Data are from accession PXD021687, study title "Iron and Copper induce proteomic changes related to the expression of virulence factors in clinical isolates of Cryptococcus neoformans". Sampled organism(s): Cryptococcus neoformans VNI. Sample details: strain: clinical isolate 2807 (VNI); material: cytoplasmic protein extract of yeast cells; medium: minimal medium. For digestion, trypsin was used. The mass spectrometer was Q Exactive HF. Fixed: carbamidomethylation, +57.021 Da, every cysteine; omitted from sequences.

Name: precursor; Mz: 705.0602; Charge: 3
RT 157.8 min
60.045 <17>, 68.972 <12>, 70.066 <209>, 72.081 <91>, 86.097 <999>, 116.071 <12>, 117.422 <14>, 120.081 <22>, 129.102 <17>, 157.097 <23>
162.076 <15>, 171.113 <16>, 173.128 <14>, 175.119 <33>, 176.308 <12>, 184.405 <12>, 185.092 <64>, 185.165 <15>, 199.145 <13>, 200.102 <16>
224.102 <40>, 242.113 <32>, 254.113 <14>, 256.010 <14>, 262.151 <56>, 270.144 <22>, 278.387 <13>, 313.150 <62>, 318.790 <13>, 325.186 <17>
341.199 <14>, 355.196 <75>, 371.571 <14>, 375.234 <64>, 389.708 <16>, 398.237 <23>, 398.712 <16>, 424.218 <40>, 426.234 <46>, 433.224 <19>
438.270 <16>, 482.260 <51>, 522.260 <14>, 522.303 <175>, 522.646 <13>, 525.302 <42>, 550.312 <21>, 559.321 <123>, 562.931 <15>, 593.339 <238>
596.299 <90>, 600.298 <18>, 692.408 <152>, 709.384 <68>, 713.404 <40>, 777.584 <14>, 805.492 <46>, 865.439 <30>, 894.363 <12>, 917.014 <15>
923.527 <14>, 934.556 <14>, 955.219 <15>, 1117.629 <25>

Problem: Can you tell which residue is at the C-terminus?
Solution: Arginine, symbol R.

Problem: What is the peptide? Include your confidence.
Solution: PSSPINISSLPSGALVAFISR
ID confidence: 99%

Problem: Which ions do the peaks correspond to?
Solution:
* 60.045 = imm(S)
* 70.066 = imm(P)
* 72.081 = imm(V)
* 86.097 = imm(L/I)
* 120.081 = imm(F)
* 157.097 = a(2)+
* 171.113 = internal VA
* 175.119 = y(1)+
* 185.092 = b(2)+
* 224.102 = internal PSG-H2O
* 242.113 = internal PSG
* 254.113 = b(3)-H2O+
* 262.151 = y(2)+
* 313.150 = internal PSGA
* 325.186 = internal PIN
* 355.196 = internal LPSG
* 375.234 = y(3)+
* 426.234 = internal PSGAL
* 438.270 = internal PINI
* 482.260 = b(5)+
* 522.303 = y(4)+
* 525.302 = internal PINIS
* 550.312 = y(11)-H2O++
* 559.321 = y(11)++
* 593.339 = y(5)+
* 596.299 = b(6)+
* 692.408 = y(6)+
* 709.384 = b(7)+
* 805.492 = y(7)+
* 865.439 = b(9)-H2O+
* 1117.629 = y(11)+